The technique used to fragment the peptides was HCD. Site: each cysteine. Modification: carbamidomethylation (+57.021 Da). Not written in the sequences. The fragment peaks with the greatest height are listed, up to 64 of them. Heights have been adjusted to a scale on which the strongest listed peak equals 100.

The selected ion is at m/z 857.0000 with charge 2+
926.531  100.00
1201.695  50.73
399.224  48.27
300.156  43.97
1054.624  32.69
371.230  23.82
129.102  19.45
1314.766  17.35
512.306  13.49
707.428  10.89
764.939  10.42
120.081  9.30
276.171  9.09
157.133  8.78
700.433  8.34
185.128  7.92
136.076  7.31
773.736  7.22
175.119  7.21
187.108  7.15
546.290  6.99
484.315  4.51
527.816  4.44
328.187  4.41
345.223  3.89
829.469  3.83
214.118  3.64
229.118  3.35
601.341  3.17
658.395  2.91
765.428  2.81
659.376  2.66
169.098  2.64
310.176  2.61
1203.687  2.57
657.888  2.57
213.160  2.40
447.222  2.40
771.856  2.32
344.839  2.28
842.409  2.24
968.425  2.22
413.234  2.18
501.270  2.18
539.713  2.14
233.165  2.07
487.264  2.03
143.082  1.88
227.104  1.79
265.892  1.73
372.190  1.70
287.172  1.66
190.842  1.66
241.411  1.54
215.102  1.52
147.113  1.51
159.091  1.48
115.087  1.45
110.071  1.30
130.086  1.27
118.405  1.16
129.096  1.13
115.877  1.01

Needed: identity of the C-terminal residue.
Arginine (R).

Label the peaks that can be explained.
175.119	y1 +R
345.223	y3 +GI
700.433	y6 +LLE
829.469	y7 +E
926.531	y8 +P
1054.624	y9 +K
527.816	y9 2+
1201.695	y10 +F
601.341	y10 2+
1314.766	y11 +I
657.888	y11 2+
707.428	y12 2+ +V
764.939	y13 2+ +D
185.128	b2 +AL
300.156	b3 +D
399.224	b4 +V
512.306	b5 +I
659.376	b6 +F
157.133	a2
371.230	a4
484.315	a5
187.108	int. DV-CO
213.160	int. VI
215.102	int. DV
227.104	int. PE
229.118	int. LD
276.171	int. FK
328.187	int. LDV
120.081	immonium F
658.395	y11 2+ isotope

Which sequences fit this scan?
ALDVIFKPELLEGIR
Probability: 0.99

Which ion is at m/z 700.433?
m/z 700.433: y6, the last 6 residues (LLEGIR), charge 1+.

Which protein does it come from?
Xaa-Arg dipeptidase (PM20D2, Q8IYS1), residues 405 to 419.

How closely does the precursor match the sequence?
The error is -1.1 ppm, given a calculated m/z of 857.0009.